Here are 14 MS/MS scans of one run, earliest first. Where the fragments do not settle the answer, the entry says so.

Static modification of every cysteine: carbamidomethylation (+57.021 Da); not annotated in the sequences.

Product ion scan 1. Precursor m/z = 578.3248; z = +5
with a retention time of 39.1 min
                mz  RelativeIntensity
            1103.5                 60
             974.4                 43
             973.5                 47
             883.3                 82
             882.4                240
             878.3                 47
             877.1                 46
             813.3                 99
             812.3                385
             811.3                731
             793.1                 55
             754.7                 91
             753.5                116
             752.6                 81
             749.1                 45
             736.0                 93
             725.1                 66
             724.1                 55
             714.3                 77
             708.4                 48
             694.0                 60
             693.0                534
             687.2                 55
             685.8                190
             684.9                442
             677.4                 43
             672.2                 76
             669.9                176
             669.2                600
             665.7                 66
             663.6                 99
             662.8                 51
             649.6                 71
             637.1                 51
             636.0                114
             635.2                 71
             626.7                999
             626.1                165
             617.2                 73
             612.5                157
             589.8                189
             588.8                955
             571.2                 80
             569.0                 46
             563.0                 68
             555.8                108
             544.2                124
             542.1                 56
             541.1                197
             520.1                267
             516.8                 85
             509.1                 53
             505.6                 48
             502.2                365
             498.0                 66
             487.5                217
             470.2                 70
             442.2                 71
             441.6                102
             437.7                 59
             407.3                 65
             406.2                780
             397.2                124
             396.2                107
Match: RPASEPHVVPQAVKPAVIQAPSETHIK isolated at M+1 (0.85)
Mods: none; Calculated mass: 2885.5876 Da; Measured neutral mass: 2886.588 Da (M+1 peak); Stretches of unproven order: R1-E5, P6-V8, P10-V13, P15-A16, I18-Q19, S22-T24, H25-K27
Marked peaks: 397.2 = y3+, 406.2 = y7++, 437.7 = b8++, 441.6 = y8++, 487.5 = b9++, 541.1 = b5+, 542.1 = b5+ M+1, 555.8 = b16+++, 588.8 = b17+++, 669.2 = b19+++, 684.9 = b13++, 693.0 = b20+++, 714.3 = y6+, 749.1 = b14++, 811.3 = y7+, 812.3 = y7+ M+1, 882.4 = y8+, 883.3 = y8+ M+1, 973.5 = b9+

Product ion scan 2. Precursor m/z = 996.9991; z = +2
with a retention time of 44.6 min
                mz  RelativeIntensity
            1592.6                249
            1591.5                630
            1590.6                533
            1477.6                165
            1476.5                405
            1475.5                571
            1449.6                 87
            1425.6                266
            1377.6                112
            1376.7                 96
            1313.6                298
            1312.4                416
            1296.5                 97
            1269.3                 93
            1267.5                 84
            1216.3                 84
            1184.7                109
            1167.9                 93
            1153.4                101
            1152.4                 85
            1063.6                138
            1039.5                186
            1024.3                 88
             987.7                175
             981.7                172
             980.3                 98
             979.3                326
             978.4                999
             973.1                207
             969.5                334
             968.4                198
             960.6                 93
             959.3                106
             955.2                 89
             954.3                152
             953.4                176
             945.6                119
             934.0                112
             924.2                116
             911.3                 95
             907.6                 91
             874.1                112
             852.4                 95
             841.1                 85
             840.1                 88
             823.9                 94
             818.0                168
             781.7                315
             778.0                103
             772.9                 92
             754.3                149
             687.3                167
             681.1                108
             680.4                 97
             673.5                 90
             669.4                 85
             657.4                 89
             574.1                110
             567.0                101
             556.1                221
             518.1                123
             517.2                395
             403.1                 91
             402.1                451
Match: INMAHLCIAGSHAVN[Deamidated]GVAR isolated at M+1 (0.90)
Mods: deamidation on N15; Calculated mass: 1990.9829 Da; Measured neutral mass: 1991.984 Da (M+1 peak); Stretches of unproven order: I1-A4, S11-H12, G16-R19
Marked peaks: 402.1 = y4+, 403.1 = y4+ M+1, 517.2 = y5+, 518.1 = y5+ M+1, 567.0 = b5+, 687.3 = y7+, 781.7 = y15++, 840.1 = b7+, 911.3 = y9+, 953.4 = b8+, 968.4 = y10+, 987.7 = precursor-H2O++, 1024.3 = b9+, 1039.5 = y11+, 1152.4 = y12+, 1312.4 = y13+, 1313.6 = y13+ M+1, 1376.7 = b13+, 1425.6 = y14+, 1475.5 = b14+, 1476.5 = b14+ M+1, 1590.6 = b15+, 1591.5 = b15+ M+1

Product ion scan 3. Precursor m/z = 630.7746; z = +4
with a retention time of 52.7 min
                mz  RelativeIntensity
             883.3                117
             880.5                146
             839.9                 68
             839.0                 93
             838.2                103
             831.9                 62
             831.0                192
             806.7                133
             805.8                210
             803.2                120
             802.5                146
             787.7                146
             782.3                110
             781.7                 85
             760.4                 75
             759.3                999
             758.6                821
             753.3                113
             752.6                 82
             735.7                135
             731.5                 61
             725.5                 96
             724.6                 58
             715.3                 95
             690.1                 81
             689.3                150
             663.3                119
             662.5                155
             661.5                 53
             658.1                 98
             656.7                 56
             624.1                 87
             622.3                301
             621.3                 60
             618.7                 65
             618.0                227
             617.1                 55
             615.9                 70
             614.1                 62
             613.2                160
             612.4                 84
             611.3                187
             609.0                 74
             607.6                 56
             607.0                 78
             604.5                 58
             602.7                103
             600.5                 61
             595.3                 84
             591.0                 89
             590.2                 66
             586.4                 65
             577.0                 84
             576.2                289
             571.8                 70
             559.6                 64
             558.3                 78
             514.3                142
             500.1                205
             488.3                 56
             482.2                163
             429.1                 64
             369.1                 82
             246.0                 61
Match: NMMHIQSDNAYKEDYNTWMK isolated at M+1 (0.75) / NMMHIQSDNAYKEDYN[Deamidated]TWMK (0.05) / NMMHIQSDN[Deamidated]AYKEDYNTWMK (0.05)
Measured neutral mass: 2519.069 Da (M+1 peak)
Marked peaks, assuming the first: 246.0 = b2+, 514.3 = b4+, 571.8 = b10++, 689.3 = y10++, 715.3 = y17+++, 758.6 = y18+++, 781.7 = b13++ or y12++, 883.3 = y14++

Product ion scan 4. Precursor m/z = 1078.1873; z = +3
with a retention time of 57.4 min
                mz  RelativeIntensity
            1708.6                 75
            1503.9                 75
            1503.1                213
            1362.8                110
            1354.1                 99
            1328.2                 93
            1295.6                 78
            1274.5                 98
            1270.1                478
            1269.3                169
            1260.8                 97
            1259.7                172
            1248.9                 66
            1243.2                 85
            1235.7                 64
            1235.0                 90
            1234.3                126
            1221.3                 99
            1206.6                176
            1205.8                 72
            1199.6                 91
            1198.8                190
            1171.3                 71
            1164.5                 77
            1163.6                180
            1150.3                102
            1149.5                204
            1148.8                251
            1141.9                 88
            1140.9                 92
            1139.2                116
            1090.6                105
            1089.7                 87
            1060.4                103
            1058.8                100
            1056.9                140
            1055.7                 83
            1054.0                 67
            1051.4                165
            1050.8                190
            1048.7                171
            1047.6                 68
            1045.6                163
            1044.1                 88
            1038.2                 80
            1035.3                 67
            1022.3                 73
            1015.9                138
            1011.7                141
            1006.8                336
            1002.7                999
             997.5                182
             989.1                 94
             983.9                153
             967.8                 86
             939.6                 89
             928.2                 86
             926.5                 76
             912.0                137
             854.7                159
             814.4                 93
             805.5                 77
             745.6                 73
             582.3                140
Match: LLGPQNAAAVFQAQN[Deamidated]SDVQDSPQHNPEQAR isolated at M+1 (0.60) / LLGPQNAAAVFQAQNSDVQ[Deamidated]DSPQHNPEQAR isolated at M+1 (0.20)
Measured neutral mass: 3231.540 Da (M+1 peak)
Marked peaks, assuming the first: 582.3 = y5-H2O+ or y10++, 854.7 = y15++, 912.0 = y16++, 1002.7 = y28+++, 1011.7 = y18++, 1035.3 = b20++, 1148.8 = y20++, 1163.6 = y10+, 1164.5 = y10+ M+1, 1198.8 = y21++, 1234.3 = y22++, 1259.7 = b24++, 1270.1 = y23++, 1503.1 = y28++

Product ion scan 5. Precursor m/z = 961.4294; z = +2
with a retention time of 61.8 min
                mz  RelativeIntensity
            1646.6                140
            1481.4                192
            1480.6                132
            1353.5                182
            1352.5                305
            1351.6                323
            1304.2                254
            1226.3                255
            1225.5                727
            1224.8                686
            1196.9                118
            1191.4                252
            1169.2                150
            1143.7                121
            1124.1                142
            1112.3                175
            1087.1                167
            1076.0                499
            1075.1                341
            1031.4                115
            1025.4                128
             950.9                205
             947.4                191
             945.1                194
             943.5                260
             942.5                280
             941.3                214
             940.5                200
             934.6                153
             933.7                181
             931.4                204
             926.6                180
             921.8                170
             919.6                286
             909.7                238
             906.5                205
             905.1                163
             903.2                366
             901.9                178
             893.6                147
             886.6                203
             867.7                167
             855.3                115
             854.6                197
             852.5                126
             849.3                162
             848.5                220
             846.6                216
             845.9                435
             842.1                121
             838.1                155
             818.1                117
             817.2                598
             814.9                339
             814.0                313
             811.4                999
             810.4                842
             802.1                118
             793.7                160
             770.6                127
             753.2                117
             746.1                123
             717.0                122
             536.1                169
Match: LLSQQ[Deamidated]CSYMGGCFLEK (0.90) / LLSQ[Deamidated]QCSYMGGCFLEK (0.10)
Mods: deamidation on Q5; Calculated mass: 1920.8420 Da; Measured neutral mass: 1920.844 Da; Stretches of unproven order: S3-Q4, S7-Y8, G11-C12, F13-L14, E15-K16
Marked peaks, assuming the first: 536.1 = y4+, 753.2 = y6+, 810.4 = y7+, 848.5 = y14++, 905.1 = y15++, 941.3 = y8+, 1112.3 = b9+, 1191.4 = y10+, 1351.6 = y11+, 1352.5 = y11+ M+1, 1480.6 = y12+, 1646.6 = b14+

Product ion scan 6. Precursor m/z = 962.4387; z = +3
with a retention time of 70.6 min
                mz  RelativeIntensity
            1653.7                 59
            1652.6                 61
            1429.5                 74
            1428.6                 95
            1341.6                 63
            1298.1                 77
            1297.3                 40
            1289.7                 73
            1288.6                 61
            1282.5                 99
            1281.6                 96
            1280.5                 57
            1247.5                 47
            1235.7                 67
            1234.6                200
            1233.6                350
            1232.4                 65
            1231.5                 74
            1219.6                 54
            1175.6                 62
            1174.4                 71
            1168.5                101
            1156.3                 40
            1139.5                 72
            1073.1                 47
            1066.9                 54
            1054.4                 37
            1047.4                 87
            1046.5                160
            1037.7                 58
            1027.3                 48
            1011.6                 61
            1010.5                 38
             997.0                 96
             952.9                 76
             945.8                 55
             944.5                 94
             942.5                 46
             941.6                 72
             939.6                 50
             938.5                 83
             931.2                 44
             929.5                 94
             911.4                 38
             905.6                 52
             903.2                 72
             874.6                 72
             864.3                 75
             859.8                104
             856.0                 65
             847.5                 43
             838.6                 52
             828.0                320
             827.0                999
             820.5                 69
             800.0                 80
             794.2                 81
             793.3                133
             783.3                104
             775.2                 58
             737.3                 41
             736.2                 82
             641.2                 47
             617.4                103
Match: LTVLNMMKDDEGEYAFYAGENTTSGK isolated at M+1 (0.85)
Mods: none; Calculated mass: 2883.2943 Da; Measured neutral mass: 2884.294 Da (M+1 peak); Stretches of unproven order: L1-Y14, N21-K26
Marked peaks: 736.2 = y7+, 737.3 = y7+ M+1, 793.3 = y8+, 794.2 = y8+ M+1, 820.5 = b14++, 856.0 = b15++, 864.3 = y9+, 929.5 = b16++, 1027.3 = y10+, 1046.5 = b9+ or b18++, 1139.5 = b20++, 1174.4 = y11+, 1175.6 = y11+ M+1

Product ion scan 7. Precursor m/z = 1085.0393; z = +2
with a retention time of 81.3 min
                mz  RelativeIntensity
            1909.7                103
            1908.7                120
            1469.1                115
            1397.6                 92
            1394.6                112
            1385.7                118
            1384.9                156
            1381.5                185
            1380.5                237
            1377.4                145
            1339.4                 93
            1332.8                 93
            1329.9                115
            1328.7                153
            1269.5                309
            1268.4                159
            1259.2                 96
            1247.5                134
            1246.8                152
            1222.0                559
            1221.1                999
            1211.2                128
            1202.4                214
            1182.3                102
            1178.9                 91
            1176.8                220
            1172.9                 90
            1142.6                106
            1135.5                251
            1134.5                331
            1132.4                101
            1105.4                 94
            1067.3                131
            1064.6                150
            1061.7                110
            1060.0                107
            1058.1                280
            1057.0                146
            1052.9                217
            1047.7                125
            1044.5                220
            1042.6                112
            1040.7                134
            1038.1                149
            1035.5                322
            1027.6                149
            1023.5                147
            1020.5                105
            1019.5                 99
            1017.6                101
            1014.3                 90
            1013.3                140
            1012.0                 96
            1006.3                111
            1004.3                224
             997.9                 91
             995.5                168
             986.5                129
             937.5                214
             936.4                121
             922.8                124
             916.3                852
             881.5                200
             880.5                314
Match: KIEFEQFLPMMQAISN[Deamidated]NK (0.25) / KIEFEQFLPMMQ[Deamidated]AISNNK (0.20) / KIEFEQFLPMMQAISNN[Deamidated]K (0.15)
Measured neutral mass: 2168.064 Da
Marked peaks, assuming the first: 1017.6 = b8-H2O+, 1020.5 = y9-NH3+, 1035.5 = b8+, 1134.5 = y10+, 1135.5 = y10+ M+1, 1247.5 = y11+, 1394.6 = y12+ or b11+

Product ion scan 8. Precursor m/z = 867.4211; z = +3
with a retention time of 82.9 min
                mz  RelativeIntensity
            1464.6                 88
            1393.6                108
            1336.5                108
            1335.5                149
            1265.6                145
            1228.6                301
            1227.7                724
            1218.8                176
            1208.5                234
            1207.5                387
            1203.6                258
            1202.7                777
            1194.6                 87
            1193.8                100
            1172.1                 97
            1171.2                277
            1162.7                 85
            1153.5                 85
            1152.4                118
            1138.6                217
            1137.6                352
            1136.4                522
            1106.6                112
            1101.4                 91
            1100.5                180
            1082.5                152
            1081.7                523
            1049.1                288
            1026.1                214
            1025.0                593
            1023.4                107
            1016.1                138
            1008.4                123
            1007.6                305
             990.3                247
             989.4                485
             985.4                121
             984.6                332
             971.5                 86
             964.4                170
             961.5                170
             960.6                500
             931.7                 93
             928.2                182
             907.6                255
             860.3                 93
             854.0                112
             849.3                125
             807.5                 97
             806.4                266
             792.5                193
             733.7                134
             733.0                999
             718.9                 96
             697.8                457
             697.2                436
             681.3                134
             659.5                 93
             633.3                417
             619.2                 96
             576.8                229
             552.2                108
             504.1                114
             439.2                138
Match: IIQ[Deamidated]YIVEM[Oxidation]QAKNTDKWSECAR (0.10) / IIQYIVEM[Oxidation]QAKN[Deamidated]TDKWSECAR (0.10) / IIQYIVEM[Oxidation]Q[Deamidated]AKNTDKWSECAR (0.05)
Measured neutral mass: 2599.241 Da
Marked peaks, assuming the first: 576.8 = y9++, 697.8 = y11++, 860.3 = b7+, 1007.6 = b8+, 1152.4 = y9+, 1153.5 = y9+ M+1

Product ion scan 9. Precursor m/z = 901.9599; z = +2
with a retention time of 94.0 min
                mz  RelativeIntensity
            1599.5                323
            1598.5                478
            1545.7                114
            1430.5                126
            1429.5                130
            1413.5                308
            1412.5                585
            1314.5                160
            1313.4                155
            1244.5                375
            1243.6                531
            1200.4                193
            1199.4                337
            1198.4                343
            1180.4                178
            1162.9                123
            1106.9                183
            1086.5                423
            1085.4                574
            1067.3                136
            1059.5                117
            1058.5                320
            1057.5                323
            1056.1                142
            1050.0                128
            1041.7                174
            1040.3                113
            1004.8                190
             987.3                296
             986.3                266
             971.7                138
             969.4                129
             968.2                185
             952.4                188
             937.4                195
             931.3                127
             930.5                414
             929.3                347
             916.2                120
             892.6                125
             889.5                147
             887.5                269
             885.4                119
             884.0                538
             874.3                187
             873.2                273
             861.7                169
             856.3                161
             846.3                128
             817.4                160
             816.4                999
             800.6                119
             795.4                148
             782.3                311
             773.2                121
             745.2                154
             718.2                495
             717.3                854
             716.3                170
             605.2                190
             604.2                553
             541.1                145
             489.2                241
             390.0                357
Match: GLSDGEWQLVLN[Deamidated]VWGK isolated at M+1 (0.85)
Mods: deamidation on N12; Calculated mass: 1800.9046 Da; Measured neutral mass: 1801.905 Da (M+1 peak); Stretches of unproven order: G1-D4, G5-E6, G15-K16
Marked peaks: 390.0 = y3+, 489.2 = y4+, 541.1 = b6-H2O+, 604.2 = y5+, 605.2 = y5+ M+1, 717.3 = y6+, 718.2 = y6+ M+1, 745.2 = b7+, 816.4 = y7+ or y14++, 856.3 = b8-NH3+, 873.2 = b8+, 874.3 = b8+ M+1, 892.6 = precursor-H2O++, 929.3 = y8+, 968.2 = b9-H2O+, 969.4 = b9-H2O+ M+1, 986.3 = b9+, 1057.5 = y9+, 1067.3 = b10-H2O+, 1085.4 = b10+, 1086.5 = b10+ M+1, 1198.4 = b11+, 1243.6 = y10+, 1244.5 = y10+ M+1, 1313.4 = b12+, 1314.5 = b12+ M+1, 1412.5 = b13+, 1413.5 = b13+ M+1, 1429.5 = y12+, 1430.5 = y12+ M+1, 1598.5 = b14+, 1599.5 = b14+ M+1

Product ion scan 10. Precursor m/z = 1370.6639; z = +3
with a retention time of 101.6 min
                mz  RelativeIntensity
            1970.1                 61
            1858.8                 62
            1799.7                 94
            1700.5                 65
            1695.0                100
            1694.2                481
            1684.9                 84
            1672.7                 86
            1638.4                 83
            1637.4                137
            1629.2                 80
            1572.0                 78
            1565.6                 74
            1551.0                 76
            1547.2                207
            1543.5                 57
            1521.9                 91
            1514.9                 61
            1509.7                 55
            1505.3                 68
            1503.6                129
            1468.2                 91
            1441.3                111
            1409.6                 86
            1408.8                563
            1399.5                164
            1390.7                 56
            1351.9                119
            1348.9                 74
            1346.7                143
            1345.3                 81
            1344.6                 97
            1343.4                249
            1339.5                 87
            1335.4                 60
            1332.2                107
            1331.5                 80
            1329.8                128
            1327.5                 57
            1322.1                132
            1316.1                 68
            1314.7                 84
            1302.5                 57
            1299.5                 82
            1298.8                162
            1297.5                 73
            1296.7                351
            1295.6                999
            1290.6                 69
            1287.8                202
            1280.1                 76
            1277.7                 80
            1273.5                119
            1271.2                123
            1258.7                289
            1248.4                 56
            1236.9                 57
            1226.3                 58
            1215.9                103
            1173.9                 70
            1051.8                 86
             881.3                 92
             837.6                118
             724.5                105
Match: unassigned
Measured neutral mass: 4108.970 Da

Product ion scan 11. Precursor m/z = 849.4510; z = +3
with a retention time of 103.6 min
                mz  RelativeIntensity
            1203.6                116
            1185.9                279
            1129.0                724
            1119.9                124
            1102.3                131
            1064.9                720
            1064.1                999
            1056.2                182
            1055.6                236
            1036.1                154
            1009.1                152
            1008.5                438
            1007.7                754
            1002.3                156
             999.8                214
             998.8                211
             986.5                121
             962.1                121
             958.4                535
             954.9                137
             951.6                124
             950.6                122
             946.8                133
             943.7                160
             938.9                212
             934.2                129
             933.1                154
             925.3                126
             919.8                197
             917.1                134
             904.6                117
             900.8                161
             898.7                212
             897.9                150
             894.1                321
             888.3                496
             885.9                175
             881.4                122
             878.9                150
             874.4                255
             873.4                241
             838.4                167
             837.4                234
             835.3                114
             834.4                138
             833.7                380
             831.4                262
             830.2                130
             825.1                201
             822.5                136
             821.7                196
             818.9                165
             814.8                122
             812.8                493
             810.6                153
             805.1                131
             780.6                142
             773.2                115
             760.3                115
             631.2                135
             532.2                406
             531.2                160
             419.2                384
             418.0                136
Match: ELFLKEEISLLEDLNQVIEN[Deamidated]R isolated at M+1 (0.85)
Mods: deamidation on N20; Calculated mass: 2544.3323 Da; Measured neutral mass: 2545.331 Da (M+1 peak); Stretches of unproven order: E1-E6, E7-I8, S9-D13, Q16-V17, N20-R21
Marked peaks: 419.2 = y3+, 532.2 = y4+, 631.2 = y5+ or b5+, 760.3 = b6+, 780.6 = b13++, 873.4 = y7+, 894.1 = b15++, 958.4 = y16++ or b16++, 986.5 = y8+, 1002.3 = b8+, 1007.7 = b17++, 1064.1 = b18++, 1129.0 = b19++

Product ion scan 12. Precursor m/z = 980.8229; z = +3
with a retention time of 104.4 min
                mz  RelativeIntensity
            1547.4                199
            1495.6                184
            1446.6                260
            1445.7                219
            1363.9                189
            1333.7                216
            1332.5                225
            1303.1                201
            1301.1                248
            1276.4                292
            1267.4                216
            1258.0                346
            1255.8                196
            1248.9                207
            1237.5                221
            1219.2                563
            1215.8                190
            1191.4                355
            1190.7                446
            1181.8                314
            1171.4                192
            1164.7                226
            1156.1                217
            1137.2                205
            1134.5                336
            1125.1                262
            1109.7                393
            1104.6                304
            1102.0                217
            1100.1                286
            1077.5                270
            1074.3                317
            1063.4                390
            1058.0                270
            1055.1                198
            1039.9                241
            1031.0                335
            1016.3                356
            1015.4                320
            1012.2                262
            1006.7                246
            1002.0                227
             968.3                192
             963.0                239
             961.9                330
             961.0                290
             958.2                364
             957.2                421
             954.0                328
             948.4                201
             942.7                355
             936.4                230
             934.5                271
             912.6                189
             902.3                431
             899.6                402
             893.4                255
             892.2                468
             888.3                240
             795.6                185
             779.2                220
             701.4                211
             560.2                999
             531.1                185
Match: LLTMEINPDYAAITQ[Deamidated]QMLDFAGLQDK (0.35) / LLTMEINPDYAAITQQMLDFAGLQDK isolated at M+1 (0.30) / LLTMEINPDYAAITQQ[Deamidated]MLDFAGLQDK (0.25)
Measured neutral mass: 2939.447 Da
Marked peaks, assuming the first: 560.2 = y5+, 701.4 = b6+, 902.3 = b16++, 912.6 = b8+, 968.3 = b17++, 1015.4 = y18++ or b18-H2O++, 1063.4 = y19++, 1190.7 = b10+, 1267.4 = b23-H2O++, 1276.4 = b23++, 1332.5 = b12+, 1333.7 = b12+ M+1, 1445.7 = b13+, 1495.6 = y13+

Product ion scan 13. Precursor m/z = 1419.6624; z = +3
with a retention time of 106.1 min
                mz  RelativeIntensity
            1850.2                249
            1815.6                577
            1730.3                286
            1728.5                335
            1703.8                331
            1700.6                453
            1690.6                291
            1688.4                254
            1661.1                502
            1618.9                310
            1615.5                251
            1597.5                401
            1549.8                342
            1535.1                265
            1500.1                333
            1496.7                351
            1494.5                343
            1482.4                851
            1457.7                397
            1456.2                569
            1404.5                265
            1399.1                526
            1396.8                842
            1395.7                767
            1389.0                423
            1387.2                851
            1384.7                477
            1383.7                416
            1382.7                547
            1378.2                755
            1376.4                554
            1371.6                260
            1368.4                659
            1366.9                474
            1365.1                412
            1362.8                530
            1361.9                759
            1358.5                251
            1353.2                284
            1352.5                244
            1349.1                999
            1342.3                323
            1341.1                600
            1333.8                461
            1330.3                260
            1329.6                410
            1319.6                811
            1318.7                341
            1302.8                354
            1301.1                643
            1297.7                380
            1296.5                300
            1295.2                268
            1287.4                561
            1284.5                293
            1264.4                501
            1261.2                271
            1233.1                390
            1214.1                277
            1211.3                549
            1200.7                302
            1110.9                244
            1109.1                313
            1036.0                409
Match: NRPLLDFVSMEELNDMDDYDSEDDNDWRPTVVKRK (0.30)
Measured neutral mass: 4255.965 Da
Marked peaks: 1284.5 = y10+ or b11-H2O+

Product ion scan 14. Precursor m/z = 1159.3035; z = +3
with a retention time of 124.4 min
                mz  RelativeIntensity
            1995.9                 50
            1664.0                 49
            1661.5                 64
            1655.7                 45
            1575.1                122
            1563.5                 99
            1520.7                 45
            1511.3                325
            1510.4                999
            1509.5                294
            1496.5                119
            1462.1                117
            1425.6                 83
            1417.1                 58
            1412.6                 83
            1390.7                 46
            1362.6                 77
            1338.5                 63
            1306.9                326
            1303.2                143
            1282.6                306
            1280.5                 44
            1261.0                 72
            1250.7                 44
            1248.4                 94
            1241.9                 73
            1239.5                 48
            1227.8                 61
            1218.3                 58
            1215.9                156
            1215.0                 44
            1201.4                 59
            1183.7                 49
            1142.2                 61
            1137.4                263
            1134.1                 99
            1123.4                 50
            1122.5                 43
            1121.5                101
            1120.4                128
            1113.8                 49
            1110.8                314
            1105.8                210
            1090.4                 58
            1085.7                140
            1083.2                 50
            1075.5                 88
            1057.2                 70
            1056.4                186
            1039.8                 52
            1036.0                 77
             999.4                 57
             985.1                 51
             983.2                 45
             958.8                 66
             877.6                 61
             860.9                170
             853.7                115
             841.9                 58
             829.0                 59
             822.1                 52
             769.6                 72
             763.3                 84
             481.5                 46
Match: VPLFPVFDLSYFIVSIIYLKYEPGAVELSR isolated at M+1 (0.15) / VPLFPVFDLSYFIVSIIYLKYEPGAVELSR[Deamidated] (0.10) / VPLFPVFDLSYFIVSILYLKYEPGAVELSR[Deamidated] (0.10)
Measured neutral mass: 3474.889 Da (M+1 peak)
Marked peaks, assuming the first: 763.3 = y13++, 1120.4 = y10+, 1121.5 = y10+ M+1, 1248.4 = y11+, 1280.5 = y22++, 1425.6 = b12+, 1509.5 = y26++, 1520.7 = b13-H2O+

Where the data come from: The proteins were cleaved with trypsin. Method used for fragmentation: CID. Fragments were measured at unit resolution, so match them within 0.5 m/z.